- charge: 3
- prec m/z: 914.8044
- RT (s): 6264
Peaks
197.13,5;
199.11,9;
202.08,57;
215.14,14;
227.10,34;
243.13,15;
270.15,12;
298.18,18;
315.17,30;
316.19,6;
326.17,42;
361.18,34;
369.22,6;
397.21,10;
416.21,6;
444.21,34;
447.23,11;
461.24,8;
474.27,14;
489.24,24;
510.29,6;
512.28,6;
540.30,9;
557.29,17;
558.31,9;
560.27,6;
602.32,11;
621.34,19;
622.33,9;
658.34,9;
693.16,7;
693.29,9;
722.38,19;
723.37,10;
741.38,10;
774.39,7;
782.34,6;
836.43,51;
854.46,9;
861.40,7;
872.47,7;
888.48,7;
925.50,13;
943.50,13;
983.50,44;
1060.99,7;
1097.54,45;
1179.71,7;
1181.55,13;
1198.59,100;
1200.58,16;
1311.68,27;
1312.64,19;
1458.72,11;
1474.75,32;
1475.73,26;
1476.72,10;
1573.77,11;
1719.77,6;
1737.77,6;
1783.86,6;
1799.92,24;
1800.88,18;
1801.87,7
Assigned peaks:
361.18	y3 +GER
474.27	y4 +I
621.34	y5 +F
722.38	y6 +T
836.43	y7 +N
983.50	y8 +F
1097.54	y9 +N
1198.59	y10 +T
1311.68	y11 +I
1474.75	y12 +Y
1799.92	y15 +PEV
202.08	b2 +SN
315.17	b3 +I
444.21	b4 +E
557.29	b5 +I
658.34	b6 +T
872.47	b8 +TL
943.50	b9 +A
1181.55	y10-NH3
741.38	b7-H2O
854.46	b8-H2O
925.50	b9-H2O
416.21	a4
197.13	internal IT-H2O
199.11	internal PE-CO
215.14	internal IT
227.10	internal PE
243.13	internal IE
298.18	internal ITT-H2O
316.19	internal ITT
326.17	internal PEV
397.21	internal APEV
489.24	internal PEVY
602.32	internal PEVYI
Peptide: SNIEITTLAPEVYITNFNTFIGER
Certainty: 99%
Mods: none | Molecular formula: C124H192N30O40 | Calculated monoisotopic mass: 2741.3912 Da | Intensity explained: 74% | Bond coverage: 17 of 23 | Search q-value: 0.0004 | Protein match: Ribosome production factor 1, putative (PF3D7_0921800, C0H549) | Residues the ladder does not order: S1-N2, T7-L8, P10-V12, G22-R24

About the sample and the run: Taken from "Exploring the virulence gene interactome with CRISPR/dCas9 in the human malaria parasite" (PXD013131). The sample was taken from Plasmodium falciparum 3D7. Sample conditions: strain: 3D7. Cleavage enzyme: trypsin. MS/MS on Q Exactive HF-X, fragmentation by HCD.